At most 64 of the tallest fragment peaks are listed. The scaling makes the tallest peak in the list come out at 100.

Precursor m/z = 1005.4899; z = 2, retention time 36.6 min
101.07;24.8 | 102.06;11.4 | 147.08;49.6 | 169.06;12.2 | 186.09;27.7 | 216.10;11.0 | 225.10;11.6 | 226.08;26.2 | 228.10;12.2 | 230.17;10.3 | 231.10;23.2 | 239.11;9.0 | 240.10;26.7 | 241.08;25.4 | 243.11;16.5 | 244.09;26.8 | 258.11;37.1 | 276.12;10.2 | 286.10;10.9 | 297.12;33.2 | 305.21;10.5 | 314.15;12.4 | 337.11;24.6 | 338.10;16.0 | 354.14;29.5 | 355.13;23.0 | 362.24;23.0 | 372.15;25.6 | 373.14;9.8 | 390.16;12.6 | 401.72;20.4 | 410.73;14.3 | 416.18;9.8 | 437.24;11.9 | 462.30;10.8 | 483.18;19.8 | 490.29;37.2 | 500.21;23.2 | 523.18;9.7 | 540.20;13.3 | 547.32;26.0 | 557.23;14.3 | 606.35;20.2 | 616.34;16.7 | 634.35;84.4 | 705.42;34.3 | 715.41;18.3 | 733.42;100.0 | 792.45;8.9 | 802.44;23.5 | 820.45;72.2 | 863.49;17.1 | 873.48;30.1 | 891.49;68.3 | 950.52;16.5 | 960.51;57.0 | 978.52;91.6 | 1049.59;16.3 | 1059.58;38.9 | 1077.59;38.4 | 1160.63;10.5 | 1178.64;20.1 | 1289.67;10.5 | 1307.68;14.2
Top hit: (+304.21)-GQGSVSASVTEGQQNEQ
Confidence: confident
Formula: C74[13C]7H133N23[15N]2O34; Calculated monoisotopic mass: 2008.9622 Da; Mass error: +1.5 ppm; Matched intensity: 79%; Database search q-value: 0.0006; Protein match: Protein SEC13 homolog (SEC13, P55735); Protein positions: 306-322
Identified fragments: 101.07 imm. Q, 102.06 imm. E, 147.08 y1, 186.09 internal-QG, 216.10 internal-NE-CO, 226.08 internal-NE-H2O, 231.10 internal-TE, 243.11 internal-QN, 244.09 internal-NE, 258.11 y2-H2O, 276.12 y2, 305.21 intact tag, 314.15 internal-GQQ, 362.24 b1, 372.15 y3-H2O, 373.14 y3-NH3, 390.16 y3, 416.18 internal-TEGQ, 462.30 a2, 490.29 b2, 500.21 y4-H2O, 547.32 b3, 606.35 a4, 616.34 b4-H2O, 634.35 b4, 705.42 a5, 715.41 b5-H2O, 733.42 b5, 792.45 a6, 802.44 b6-H2O, 820.45 b6, 863.49 a7, 873.48 b7-H2O, 891.49 b7, 950.52 a8, 960.51 b8-H2O, 978.52 b8, 1049.59 a9, 1059.58 b9-H2O, 1077.59 b9, 1160.63 b10-H2O, 1178.64 b10, 1289.67 b11-H2O, 1307.68 b11

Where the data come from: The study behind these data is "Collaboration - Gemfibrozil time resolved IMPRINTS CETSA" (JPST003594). Organism: Homo sapiens. Experimental condition: strain: PC3; fraction: 18. Digestion enzyme: trypsin. Fragmentation: HCD; instrument: Q Exactive.